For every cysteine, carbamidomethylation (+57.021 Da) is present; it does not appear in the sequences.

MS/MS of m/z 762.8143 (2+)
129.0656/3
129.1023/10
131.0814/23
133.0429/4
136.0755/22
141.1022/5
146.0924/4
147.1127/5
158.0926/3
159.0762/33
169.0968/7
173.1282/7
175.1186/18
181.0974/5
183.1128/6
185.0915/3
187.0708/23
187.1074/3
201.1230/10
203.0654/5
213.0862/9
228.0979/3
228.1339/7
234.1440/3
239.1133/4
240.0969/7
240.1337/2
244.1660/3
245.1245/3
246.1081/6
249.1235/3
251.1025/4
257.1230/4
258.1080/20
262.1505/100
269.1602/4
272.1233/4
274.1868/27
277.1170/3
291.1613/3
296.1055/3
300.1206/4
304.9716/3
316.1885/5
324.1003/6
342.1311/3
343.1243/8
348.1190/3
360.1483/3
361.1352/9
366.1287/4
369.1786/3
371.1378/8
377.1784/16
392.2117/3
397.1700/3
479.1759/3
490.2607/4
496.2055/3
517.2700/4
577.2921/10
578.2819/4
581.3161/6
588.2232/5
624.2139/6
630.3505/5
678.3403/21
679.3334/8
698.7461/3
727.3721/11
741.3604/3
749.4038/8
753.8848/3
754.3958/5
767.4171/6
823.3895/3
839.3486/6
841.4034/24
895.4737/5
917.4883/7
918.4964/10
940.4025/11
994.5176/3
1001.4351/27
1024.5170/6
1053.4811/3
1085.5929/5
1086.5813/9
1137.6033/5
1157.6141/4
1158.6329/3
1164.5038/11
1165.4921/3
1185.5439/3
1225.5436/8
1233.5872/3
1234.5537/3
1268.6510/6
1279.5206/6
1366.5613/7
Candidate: SASDYCYTSLN[+0.9840]SR 99%
Modified residues: deamidation on N11
Share of listed intensity explained: 51%
Backbone bonds with an ion: 11 of 12
From protein: Disintegrin and metalloproteinase domain-containing protein 1b (Adam1b, Q8R534)
Residues: 522-534
Species: Mus musculus
Precursor neutral mass: 1523.614 Da
Residues whose order the peaks leave open: S1-A2
Peaks accounted for: y2+ at 262.1505, b2+ at 159.0762, y8+ at 1001.4351, y7+ at 841.4034, a2+ at 131.0814, Imm-Y at 136.0755, y6+ at 678.3403, y1+ at 175.1186, y3+ at 377.1784, y9+ at 1164.5038, internal-SL at 201.1230, y5+ at 577.2921, b4+ at 361.1352, b4-H2O+ at 343.1243, internal-SL-CO at 173.1282, y11+ at 1366.5613, internal-YC at 324.1003, internal-SL-H2O at 183.1128, y10+ at 1279.5206, b3+ at 246.1081, internal-SD at 203.0654, internal-SDY at 366.1287, y4+ at 490.2607, Imm-C(cam) at 133.0429, y7-H2O+ at 823.3895, y2-NH3+ at 245.1245, internal-SDY-H2O at 348.1190, y3-NH3+ at 360.1483, y1-NH3+ at 158.0926, internal-YC-CO at 296.1055, b3-H2O+ at 228.0979

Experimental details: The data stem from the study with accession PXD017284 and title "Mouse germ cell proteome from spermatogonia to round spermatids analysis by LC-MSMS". Source organism: Mus musculus. Experimental condition: material: male germ cells; time: round spermatids; fraction: fraction 1. Proteins were digested with trypsin. Instrument: Q Exactive HF; fragmentation: HCD.